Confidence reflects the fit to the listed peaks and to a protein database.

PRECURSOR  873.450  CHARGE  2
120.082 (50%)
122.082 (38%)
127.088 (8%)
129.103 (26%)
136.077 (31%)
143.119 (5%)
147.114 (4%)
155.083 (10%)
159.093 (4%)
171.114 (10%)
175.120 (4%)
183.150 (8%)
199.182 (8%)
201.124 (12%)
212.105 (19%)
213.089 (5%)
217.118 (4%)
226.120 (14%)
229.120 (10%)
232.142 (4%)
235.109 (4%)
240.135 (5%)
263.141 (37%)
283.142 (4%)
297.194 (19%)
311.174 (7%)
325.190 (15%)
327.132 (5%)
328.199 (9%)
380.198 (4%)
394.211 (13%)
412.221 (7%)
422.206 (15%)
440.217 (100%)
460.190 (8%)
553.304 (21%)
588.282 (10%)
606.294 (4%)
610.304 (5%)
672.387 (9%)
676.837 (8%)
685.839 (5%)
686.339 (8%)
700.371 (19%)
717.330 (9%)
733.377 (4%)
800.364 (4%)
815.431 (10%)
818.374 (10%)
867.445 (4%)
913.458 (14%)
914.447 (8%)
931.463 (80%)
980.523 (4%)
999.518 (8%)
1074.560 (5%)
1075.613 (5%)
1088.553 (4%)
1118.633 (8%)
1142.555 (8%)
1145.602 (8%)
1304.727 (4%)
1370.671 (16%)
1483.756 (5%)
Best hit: KEC(cam)GLETLPGGIDLFP
Match confidence: probable
PTMs: carbamidomethylation on C3
Elemental formula: C78H124N18O25S
Calculated mass: 1744.8706 Da
Intensity explained: 55%
Backbone bonds with an ion: 7 of 15
Stretches of unproven order: K1-L5, P9-G11, I12-D13, F15-P16
Assigned peaks: 263.141 y2, 815.431 y8, 588.282 b5, 717.330 b6, 818.374 b7, 931.463 b8, 1142.555 b11, 1370.671 b13, 685.839 b13^2, 1483.756 b14, 700.371 y7-18, 240.135 b2-18, 800.364 b7-18, 913.458 b8-18, 676.837 b13-18^2, 733.377 b14-18^2, 212.105 internal PGG, 325.190 internal LPGG, 440.217 internal PGGID, 460.190 internal EC(cam)GL, 553.304 internal PGGIDL, 120.082 immonium F

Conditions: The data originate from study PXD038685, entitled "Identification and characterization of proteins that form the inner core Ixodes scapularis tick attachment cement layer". The study's record names Ixodes scapularis and Oryctolagus cuniculus. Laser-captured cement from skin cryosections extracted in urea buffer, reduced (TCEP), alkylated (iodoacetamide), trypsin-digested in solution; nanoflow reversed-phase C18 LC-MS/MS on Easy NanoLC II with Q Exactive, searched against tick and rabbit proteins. The sample: extract: urea protein extract, trypsin digest. Cleaved with trypsin. What were the spectra measured on? Q Exactive HF.